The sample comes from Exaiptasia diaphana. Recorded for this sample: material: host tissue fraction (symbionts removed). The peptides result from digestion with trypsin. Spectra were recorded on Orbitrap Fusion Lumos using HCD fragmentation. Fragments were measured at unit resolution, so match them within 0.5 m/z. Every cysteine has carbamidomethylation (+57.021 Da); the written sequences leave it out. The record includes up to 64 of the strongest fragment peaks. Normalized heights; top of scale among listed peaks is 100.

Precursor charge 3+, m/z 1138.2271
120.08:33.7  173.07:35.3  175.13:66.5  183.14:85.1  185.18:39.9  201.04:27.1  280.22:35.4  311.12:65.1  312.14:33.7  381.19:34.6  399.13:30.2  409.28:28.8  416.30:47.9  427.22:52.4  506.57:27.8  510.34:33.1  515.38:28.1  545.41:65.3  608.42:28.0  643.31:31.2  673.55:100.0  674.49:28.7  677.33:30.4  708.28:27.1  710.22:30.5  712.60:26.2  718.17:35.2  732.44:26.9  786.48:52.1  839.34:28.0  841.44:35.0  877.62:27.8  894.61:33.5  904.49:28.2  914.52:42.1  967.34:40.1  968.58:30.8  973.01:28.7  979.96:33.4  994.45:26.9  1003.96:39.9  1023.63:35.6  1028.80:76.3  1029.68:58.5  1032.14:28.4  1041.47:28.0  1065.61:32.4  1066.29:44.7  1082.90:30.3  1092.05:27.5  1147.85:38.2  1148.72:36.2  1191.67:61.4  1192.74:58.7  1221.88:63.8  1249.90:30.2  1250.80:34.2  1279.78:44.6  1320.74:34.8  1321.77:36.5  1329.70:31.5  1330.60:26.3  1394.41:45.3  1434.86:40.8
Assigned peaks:
  175.13 y(1) +R
  416.30 y(3) +QI
  545.41 y(4) +E
  673.55 y(5) +K
  786.48 y(6) +I
  914.52 y(7) +Q
  1028.80 y(8) +N
  1191.67 y(9) +Y
  1320.74 y(10) +E
  967.34 y(15) 2+
  1221.88 y(19) 2+
  1329.70 y(21) 2+ +TD
  1394.41 y(22) 2+ +E
  201.04 b(2) +VT
  1249.90 b(21) 2+
  409.28 b(4)-NH3
  608.42 b(6)-H2O
  839.34 b(8)-NH3
  173.07 a(2)
  1434.86 y(11) or b(24) 2+
  120.08 immonium F
  674.49 y(5) 13C
  1029.68 y(8) 13C
Putative peptide: VTQPSIETDFNTFEQLQNEYNQIKEQIR [near certain]
Modified residues: none
Chemical formula: C149H230N40O52
Monoisotopic mass: 3411.6583 Da
Bond coverage: 14 of 27
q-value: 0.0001
Neutral mass: 3411.659 Da
Residues whose order the peaks leave open: V1-T2, Q3-I6, T8-D9, F10-F13, E14-N18, Q26-I27